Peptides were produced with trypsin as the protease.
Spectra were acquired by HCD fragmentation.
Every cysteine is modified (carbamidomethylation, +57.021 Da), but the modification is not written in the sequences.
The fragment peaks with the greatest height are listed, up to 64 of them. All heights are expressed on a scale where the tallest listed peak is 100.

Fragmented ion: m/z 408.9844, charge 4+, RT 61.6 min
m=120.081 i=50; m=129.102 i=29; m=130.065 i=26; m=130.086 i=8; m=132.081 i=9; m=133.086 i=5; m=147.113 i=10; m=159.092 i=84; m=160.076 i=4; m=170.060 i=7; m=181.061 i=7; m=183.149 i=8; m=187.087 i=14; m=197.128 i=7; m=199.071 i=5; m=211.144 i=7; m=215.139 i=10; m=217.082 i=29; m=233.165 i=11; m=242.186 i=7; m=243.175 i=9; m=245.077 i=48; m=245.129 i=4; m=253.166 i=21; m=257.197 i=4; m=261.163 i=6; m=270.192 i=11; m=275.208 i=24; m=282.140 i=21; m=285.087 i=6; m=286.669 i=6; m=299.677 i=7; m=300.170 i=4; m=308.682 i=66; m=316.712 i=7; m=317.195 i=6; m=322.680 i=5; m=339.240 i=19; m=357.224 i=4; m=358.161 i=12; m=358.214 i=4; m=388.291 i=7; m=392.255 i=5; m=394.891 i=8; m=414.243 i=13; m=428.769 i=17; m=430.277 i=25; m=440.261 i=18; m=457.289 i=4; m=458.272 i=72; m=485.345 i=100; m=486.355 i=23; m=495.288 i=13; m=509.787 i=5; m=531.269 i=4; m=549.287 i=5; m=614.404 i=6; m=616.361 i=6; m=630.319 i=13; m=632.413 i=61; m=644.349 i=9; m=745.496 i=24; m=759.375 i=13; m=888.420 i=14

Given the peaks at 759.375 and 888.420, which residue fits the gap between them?
The gap amounts to 129.045; the matching residue is glutamate (E) at residue mass 129.043.

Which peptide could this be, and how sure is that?
1) LRSTWDEIFPLKK, probability 99%

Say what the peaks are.
ion	m/z
y4	485.345
immonium W	159.092
b4	458.272
y5	632.413
immonium F	120.081
internal DE	245.077
y1-H2O	129.102
internal DE-CO	217.082
a4	430.277
y6	745.496
y2	275.208
b2-NH3	253.166
internal PLK	339.240
b4-H2O	440.261
y7-H2O++	428.769
b7	888.420
b6	759.375
y8++	495.288
internal DEI	358.161
b2	270.192
y1	147.113
b5	644.349
y4++	243.175
internal PL-CO	183.149
y1-NH3	130.086
y3	388.291
internal PL	211.144
y5++	316.712
internal LK	242.186
b5++	322.680
b3	357.224
internal FP	245.129
y2-H2O	257.197
internal IFP	358.214
internal RSTW	531.269

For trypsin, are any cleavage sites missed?
Uncut after R2 and K12; total 2.

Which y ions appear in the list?
y1, y2, y3, y4, y5, y6 and y8.

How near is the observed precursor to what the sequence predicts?
By calculation the m/z is 408.9832, which means an error of +3.0 ppm.